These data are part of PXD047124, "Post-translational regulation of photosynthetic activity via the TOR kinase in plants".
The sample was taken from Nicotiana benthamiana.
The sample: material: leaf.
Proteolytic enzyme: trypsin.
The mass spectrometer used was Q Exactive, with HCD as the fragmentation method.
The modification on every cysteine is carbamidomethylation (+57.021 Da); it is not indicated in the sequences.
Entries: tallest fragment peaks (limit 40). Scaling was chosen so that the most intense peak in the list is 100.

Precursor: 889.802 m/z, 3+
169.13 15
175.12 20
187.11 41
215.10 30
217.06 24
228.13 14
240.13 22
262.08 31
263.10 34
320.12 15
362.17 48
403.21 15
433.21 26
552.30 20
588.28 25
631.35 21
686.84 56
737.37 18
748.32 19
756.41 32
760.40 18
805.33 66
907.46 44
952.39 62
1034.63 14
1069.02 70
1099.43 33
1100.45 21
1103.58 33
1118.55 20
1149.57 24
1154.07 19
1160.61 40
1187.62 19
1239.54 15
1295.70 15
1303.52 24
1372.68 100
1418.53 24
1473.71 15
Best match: M(+15.99)NPIGKVPVLETPDGPVFESNAIAR
Match confidence: 0.90
Modifications: oxidation on M1; Chemical formula: C118H191N31O37S; Calculated monoisotopic mass: 2666.3738 Da; Bonds covered: 10 of 24; Measured neutral mass: 2666.384 Da; Order not fixed by the main ion series: M1-N2, P3-V7, P8-E11, P13-D14, P16-V17, S20-A24
Marked peaks: y1 = 175.12, y6 = 631.35, y7 = 760.40, y8 = 907.46, y10 = 1103.58, y10²⁺ = 552.30, y11 = 1160.61, y13 = 1372.68, y13²⁺ = 686.84, y14²⁺ = 737.37, b2 = 262.08, b7 = 756.41, b12 = 1295.70